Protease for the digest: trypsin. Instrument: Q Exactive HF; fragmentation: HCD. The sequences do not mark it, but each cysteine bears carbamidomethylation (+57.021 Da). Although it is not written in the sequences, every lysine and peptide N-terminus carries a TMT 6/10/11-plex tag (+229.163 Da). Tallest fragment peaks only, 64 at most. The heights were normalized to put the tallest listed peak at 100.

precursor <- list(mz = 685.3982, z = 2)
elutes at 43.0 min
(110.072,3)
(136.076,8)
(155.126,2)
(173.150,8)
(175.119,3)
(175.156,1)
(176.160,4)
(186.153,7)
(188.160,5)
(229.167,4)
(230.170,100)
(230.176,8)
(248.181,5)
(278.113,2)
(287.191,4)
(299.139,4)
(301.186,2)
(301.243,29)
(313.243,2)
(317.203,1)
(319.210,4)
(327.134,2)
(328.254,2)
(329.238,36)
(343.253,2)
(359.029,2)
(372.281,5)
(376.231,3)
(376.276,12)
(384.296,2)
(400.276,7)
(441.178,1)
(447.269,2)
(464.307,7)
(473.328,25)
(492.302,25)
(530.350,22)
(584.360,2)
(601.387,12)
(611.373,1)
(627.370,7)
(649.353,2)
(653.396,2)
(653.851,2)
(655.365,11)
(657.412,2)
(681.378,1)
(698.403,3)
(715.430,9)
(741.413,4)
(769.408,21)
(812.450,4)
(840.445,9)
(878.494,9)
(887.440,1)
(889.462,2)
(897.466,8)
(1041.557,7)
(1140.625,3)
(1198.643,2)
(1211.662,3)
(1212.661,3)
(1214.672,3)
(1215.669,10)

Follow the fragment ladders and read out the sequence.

The precursor is at m/z 685.3982, its charge is 2+, and its neutral mass is 1368.782 Da.

y-ion series, C-terminus onward, starting at 19.018 (water plus a proton):
y1 376.276: +357.258 = K(+229.16)
y2 473.328: +97.052 = P
y3 530.350: +57.022 = G
y4 601.387: +71.037 = A
y5 715.430: +114.043 = N
y6 878.494: +163.064 = Y
y7 1041.557: +163.063 = Y
Delta (MH+ - last y): 328.23 = V with the terminal +229.16

Reading from the N-terminal end, the b series starts at a proton (1.007):
b1 329.238: +328.231 = V with the terminal +229.16
b2 492.302: +163.064 = Y
b3 655.365: +163.063 = Y
b4 769.408: +114.043 = N
b5 840.445: +71.037 = A
b6 897.466: +57.021 = G
Subtract the last b ion from the whole peptide (MH+, less water): 454.31 = perhaps K(+229.16) + P (order unknown)

Match = VYYNAGPK, mass (calc.) = 1368.781 Da.

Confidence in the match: 0.99
Fragment matches: y1 (376.28), y2 (473.33), y3 (530.35), y4 (601.39), y5 (715.43), y6 (878.49), y7 (1041.56), b1 (329.24), b2 (492.30), b3 (655.37), b4 (769.41), b5 (840.45), b6 (897.47), y4-NH3 (584.36), y5-NH3 (698.40), a1 (301.24), a2 (464.31), a3 (627.37), a4 (741.41), a5 (812.45), internal YN (278.11), internal YY-CO (299.14), internal YY (327.13), internal YYN (441.18), immonium Y (136.08), intact tag (230.17)